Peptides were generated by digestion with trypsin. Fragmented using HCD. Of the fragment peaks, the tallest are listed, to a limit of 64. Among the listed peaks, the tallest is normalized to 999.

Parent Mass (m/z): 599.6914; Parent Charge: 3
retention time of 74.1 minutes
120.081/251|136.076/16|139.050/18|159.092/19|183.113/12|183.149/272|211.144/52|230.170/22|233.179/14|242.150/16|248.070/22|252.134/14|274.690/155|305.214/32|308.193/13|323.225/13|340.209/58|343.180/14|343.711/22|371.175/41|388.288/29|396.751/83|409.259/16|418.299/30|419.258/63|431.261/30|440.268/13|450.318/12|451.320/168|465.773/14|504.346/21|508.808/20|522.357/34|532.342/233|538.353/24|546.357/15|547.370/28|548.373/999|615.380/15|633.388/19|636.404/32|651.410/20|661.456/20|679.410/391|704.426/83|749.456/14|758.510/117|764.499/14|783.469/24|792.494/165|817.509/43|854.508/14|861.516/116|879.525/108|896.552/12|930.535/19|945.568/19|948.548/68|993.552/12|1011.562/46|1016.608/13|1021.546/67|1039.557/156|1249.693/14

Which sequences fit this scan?
[TMTpro]-NLFLSC[Carbamidomethyl]PIPK[TMTpro] - 0.99

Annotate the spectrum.
120.081,immonium F
183.149,internal PI-28
211.144,internal PI
248.070,internal SC[Carbamidomethyl]
274.690,y2(2+)
305.214,whole tag
371.175,internal C[Carbamidomethyl]PI
419.258,b1
451.320,y1
504.346,a2
532.342,b2
548.373,y2
651.410,a3
661.456,y3
679.410,b3
758.510,y4
764.499,a4
792.494,b4
861.516,b5-18
879.525,b5
1011.562,a6
1021.546,b6-18
1039.557,b6
1249.693,b8

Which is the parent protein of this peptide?
Protein phosphatase methylesterase 1 (Ppme1, Q8BVQ5), residues 307 to 316.

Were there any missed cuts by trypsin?
No.

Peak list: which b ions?
b1, b2, b3, b4, b5, b6 and b8.